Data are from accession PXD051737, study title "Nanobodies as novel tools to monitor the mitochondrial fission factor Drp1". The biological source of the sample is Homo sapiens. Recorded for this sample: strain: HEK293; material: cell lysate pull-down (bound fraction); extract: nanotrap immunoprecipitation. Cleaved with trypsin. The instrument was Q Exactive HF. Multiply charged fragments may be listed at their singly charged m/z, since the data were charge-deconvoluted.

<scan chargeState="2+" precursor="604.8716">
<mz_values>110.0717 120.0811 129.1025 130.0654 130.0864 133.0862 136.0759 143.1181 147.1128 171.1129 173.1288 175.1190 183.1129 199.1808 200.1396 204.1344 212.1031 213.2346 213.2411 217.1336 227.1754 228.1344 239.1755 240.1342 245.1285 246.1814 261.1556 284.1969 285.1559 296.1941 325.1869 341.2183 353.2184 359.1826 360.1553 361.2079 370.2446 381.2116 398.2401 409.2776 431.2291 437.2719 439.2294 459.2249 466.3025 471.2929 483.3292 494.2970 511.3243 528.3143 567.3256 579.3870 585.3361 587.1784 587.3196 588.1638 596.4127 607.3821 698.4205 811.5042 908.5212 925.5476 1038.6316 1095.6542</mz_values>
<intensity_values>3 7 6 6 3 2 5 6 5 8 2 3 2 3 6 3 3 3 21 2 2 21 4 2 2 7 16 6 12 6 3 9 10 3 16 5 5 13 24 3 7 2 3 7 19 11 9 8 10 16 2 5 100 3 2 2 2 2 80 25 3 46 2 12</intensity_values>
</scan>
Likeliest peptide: LGINLLGGPLGGK - near certain
Monoisotopic mass: 1207.7289 Da | Mass error: -0.2 ppm | Bonds covered: 11 of 12 | Protein match: Serine/threonine-protein kinase Nek9 (NEK9, Q8TD19) | Position in protein: 638-650 | Taxon: Homo sapiens | Observed mass: 1207.729 Da | Stretches of unproven order: P9-L10
Annotated peaks:
129.10 → y1-H2O
130.09 → y1-NH3
143.12 → a2
147.11 → y1
171.11 → b2
199.18 → int. LL-CO
200.14 → int. IN-CO
204.13 → y2
212.10 → int. GGP
227.18 → int. LL
228.13 → int. IN
261.16 → y3
284.20 → b3
285.16 → int. GIN
325.19 → int. LGGP
341.22 → int. INL
370.24 → a4
381.21 → b4-NH3
398.24 → b4
471.29 → y5
483.33 → a5
494.30 → b5-NH3
511.32 → b5
528.31 → y6
585.34 → y7
607.38 → b6-NH3
698.42 → y8
811.50 → y9
908.52 → y10-NH3
925.55 → y10
1038.63 → y11
1095.65 → y12